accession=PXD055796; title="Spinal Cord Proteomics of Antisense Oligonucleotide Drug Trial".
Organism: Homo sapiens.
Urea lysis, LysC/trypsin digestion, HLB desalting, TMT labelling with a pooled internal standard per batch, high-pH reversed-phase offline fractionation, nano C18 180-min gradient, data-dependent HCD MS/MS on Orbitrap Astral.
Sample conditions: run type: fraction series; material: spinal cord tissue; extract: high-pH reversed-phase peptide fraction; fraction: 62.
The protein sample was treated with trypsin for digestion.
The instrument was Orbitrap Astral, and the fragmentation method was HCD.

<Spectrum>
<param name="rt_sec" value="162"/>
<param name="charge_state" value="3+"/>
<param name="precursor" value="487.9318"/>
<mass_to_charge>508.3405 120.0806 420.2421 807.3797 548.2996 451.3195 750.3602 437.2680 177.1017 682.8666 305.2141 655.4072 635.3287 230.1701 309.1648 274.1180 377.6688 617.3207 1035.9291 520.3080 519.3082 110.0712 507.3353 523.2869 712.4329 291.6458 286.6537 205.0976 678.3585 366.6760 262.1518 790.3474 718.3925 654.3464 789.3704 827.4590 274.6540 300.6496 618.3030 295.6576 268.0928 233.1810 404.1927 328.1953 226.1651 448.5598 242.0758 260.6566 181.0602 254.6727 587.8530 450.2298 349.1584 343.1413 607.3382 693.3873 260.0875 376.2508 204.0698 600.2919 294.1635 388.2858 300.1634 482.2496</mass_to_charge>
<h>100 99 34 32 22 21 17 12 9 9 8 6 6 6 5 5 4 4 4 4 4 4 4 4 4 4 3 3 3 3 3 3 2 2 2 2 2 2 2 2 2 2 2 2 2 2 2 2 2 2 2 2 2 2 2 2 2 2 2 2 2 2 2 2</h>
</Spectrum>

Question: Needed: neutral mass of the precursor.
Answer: Evaluating 3 × (m/z − 1.00728) gives 1460.774 Da.

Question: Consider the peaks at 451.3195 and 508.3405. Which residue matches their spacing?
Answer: The gap amounts to 57.0210; the matching residue is glycine (G) at residue mass 57.0215.

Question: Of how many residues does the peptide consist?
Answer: 8 residues.

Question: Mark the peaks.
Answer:
451.3195: y1 +K(+304.21)
226.1651: y1^2
508.3405: y2 +G
254.6727: y2^2
655.4072: y3 +F
712.4329: y4 +G
827.4590: y5 +D
420.2421: b1 +(+304.21)-D
548.2996: b2 +Q
635.3287: b3 +S
750.3602: b4 +D
807.3797: b5 +G
617.3207: b3-18
618.3030: b3-17
789.3704: b5-18
790.3474: b5-17
520.3080: a2
607.3382: a3
482.2496: p-17^3
177.1017: int. GF-28
205.0976: int. GF
242.0758: int. SDG-18
260.0875: int. SDG
120.0806: Imm-F
305.2141: tag ion

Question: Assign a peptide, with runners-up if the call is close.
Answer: (+304.21)-DQSDGFGK(+304.21) - 99%

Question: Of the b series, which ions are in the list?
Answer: b1, b2, b3, b4 and b5.

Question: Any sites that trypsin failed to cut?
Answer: No, none.

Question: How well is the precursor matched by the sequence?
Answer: Computed m/z 487.9325, giving -1.4 ppm error.